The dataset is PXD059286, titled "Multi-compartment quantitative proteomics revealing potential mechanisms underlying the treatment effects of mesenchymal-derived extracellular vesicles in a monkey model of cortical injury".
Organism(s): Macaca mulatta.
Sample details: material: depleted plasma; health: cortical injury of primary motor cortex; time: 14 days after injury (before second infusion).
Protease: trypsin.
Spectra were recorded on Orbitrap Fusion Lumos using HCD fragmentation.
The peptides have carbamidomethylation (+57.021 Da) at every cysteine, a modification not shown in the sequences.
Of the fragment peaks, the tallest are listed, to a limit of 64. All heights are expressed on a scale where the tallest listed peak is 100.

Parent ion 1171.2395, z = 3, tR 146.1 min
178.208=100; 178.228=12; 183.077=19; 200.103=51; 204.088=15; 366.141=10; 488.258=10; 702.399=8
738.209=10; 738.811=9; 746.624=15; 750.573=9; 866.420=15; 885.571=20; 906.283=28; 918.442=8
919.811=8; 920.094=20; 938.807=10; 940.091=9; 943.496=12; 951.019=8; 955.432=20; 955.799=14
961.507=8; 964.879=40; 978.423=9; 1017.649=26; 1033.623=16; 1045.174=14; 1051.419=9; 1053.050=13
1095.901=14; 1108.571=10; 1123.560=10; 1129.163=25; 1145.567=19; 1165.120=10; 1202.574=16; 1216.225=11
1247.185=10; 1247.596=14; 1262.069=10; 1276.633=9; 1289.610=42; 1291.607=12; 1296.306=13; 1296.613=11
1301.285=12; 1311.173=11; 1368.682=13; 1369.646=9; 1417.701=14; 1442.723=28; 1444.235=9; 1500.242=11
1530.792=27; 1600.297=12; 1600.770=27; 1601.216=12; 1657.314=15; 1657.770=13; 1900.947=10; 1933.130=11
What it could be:
1) AQLSNDFDEYIMAIEQIIKSGSDEVQVGQQR	strong, 90%
Mass error: +0.9 ppm | Share of listed intensity explained: 24% | Precursor neutral mass: 3510.697 Da | Order taken from the database: A1-Q2, L3-F7, E9-Y10, M12-I17, S22-D23, E24-V27, G28-R31
Annotation:
* 183.08 = b_2-NH3
* 200.10 = b_2
* 488.26 = y_4
* 943.50 = y_8
* 1108.57 = y_20^2+
* 1145.57 = y_10
* 1165.12 = y_21^2+
* 1202.57 = y_11
* 1289.61 = y_12
* 1311.17 = y_23^2+
* 1368.68 = y_24^2+
* 1417.70 = y_13
* 1530.79 = y_14